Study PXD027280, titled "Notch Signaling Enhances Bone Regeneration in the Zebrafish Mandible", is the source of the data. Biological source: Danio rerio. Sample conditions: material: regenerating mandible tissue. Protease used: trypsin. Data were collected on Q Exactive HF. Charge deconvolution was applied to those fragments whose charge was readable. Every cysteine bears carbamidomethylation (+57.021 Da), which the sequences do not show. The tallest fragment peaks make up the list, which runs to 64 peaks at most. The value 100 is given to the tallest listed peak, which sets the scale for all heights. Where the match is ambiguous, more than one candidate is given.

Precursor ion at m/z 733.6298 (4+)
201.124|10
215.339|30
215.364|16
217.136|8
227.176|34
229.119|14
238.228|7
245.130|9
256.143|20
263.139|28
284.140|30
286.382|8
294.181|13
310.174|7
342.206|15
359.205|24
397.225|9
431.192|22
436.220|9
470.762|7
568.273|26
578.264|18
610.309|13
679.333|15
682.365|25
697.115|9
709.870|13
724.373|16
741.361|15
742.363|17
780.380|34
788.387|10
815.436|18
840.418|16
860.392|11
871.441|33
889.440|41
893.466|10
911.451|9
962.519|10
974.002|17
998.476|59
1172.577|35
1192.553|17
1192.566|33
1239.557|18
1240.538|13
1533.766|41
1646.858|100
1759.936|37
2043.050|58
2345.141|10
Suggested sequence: FPGFEPLTPWILDLLGHSAVMNHPSR (99%)
Formula: C137H203N35O35S; Precursor mass error: -0.0 ppm; Bonds covered: 15 of 25; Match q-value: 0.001; Measured neutral mass: 2930.490 Da; Residues the ladder does not order: F1-P2, G3-E5, P6-L7, P9-W10, V20-M21, N22-H23, P24-R26
Marked peaks:
201.124|10 "int. LD-CO"
215.339|30 "?"
215.364|16 "?"
217.136|8 "a2"
227.176|34 "int. IL"
229.119|14 "int. LD"
238.228|7 "?"
245.130|9 "b2"
256.143|20 "?"
263.139|28 "?"
284.140|30 "b3-H2O"
286.382|8 "?"
294.181|13 "?"
310.174|7 "?"
342.206|15 "?"
359.205|24 "y3"
397.225|9 "int. PWI"
431.192|22 "int. PGFE"
436.220|9 "?"
470.762|7 "?"
568.273|26 "y10²⁺"
578.264|18 "b5"
610.309|13 "y5"
679.333|15 "?"
682.365|25 "?"
697.115|9 "?"
709.870|13 "y13²⁺"
724.373|16 "?"
741.361|15 "?"
742.363|17 "?"
780.380|34 "?"
788.387|10 "b7"
815.436|18 "?"
840.418|16 "y7"
860.392|11 "?"
871.441|33 "b8-H2O"
889.440|41 "b8"
893.466|10 "?"
911.451|9 "y8"
962.519|10 "?"
974.002|17 "?"
998.476|59 "y9"
1172.577|35 "b10"
1192.553|17 "?"
1192.566|33 "y11"
1239.557|18 "?"
1240.538|13 "?"
1533.766|41 "y14"
1646.858|100 "y15"
1759.936|37 "y16"
2043.050|58 "y18"
2345.141|10 "?"